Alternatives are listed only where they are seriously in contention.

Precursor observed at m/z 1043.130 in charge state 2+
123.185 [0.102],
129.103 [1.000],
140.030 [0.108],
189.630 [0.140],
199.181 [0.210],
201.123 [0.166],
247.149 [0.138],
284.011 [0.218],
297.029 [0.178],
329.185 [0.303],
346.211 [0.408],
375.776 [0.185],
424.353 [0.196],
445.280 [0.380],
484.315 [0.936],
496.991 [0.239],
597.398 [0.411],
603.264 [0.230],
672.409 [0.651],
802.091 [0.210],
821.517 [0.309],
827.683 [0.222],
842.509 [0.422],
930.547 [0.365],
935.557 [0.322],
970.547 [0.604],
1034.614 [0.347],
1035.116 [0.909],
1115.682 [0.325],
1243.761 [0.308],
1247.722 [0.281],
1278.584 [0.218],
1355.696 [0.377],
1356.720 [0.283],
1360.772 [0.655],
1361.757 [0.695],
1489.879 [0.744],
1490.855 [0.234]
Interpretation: LIKEIKNYIQGINLVQAK
Estimated probability: 90%
Mods: none
Chemical formula: C96H165N25O26
Theoretical neutral mass: 2084.2358 Da
Share of listed intensity explained: 49%
Protein: Large ribosomal subunit protein bL12m (MRPL12, P52815)
Species: Homo sapiens
Precursor neutral mass: 2084.245 Da
Order not shown by the fragments: L1-E4, N7-I9, G11-I12, N13-L14, Q16-K18
Peak identities:
129.10 y1-H2O
199.18 a2
201.12 y2-NH3
329.19 y3-NH3
346.21 y3
445.28 y4
484.32 b4
597.40 b5
672.41 y6
821.52 b7-H2O
842.51 y8
1034.61 parent-NH3^2+
1115.68 b9
1243.76 b10
1360.77 y12

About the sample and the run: The sample under study is from Homo sapiens. The digesting enzyme was trypsin. The experiment used HCD for fragmentation.